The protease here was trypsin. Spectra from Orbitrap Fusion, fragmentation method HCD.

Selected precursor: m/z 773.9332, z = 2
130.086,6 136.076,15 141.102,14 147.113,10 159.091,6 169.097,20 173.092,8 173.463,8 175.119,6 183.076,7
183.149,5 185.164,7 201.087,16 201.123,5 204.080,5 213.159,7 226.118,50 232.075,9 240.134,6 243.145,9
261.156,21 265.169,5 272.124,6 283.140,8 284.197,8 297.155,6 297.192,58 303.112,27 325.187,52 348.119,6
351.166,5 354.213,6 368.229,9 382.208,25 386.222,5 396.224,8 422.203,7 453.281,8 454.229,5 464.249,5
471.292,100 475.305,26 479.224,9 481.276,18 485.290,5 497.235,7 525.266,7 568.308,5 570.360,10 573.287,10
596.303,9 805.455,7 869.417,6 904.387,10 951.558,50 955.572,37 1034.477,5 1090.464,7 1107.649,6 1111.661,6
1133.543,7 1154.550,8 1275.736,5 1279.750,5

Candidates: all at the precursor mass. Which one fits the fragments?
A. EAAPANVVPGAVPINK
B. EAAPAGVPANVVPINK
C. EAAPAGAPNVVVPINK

Candidate B. The matched b and y ions number 8 for A, 11 for B and 9 for C.

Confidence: 99%
Matched peaks:
y1-NH3+ 130.09
y1+ 147.11
a2+ 173.09
b2-H2O+ 183.08
b2+ 201.09
internal PAG 226.12
internal AAP 240.13
y2-H2O+ 243.15
y2+ 261.16
b3+ 272.12
internal PAN 283.14
internal APAG 297.16
internal PIN 325.19
b4-H2O+ 351.17
internal VPAN 382.21
b5-H2O+ 422.20
y4-H2O+ 453.28
y4+ 471.29
b6-H2O+ 479.22
internal PANVV 481.28
b6+ 497.24
a7+ 568.31
y5+ 570.36
b7+ 596.30
y9+ 951.56
y11+ 1107.65
y13+ 1275.74